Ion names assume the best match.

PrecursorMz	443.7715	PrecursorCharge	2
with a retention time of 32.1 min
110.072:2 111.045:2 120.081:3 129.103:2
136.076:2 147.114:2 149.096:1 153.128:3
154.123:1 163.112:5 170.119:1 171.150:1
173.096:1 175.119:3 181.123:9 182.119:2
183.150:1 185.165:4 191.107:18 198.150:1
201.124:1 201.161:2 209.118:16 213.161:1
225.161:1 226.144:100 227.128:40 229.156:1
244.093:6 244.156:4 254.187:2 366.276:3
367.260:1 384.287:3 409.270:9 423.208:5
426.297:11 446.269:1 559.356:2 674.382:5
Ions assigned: 175.119 is y(1) +R, 446.269 is y(4) +GLT, 559.356 is y(5) +L, 674.382 is y(6) +D, 213.161 is b(2) +LV, 185.165 is a(2)
Peptide call: LVDLGLTR, probability 90%
PTMs: none
Calculated monoisotopic mass: 885.5284 Da
Mass error: +0.1 ppm
Intensity explained: 6%
Bond coverage: 4 of 7
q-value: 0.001
Species: Drosophila melanogaster
Observed mass: 885.528 Da

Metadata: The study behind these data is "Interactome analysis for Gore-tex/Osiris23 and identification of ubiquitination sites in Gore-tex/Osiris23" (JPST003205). This sample is of Drosophila melanogaster origin. Sample details: strain: Schneider 2 (S2) cells; material: cultured cells; medium: Sf-900II serum-free medium. Proteolysis: trypsin.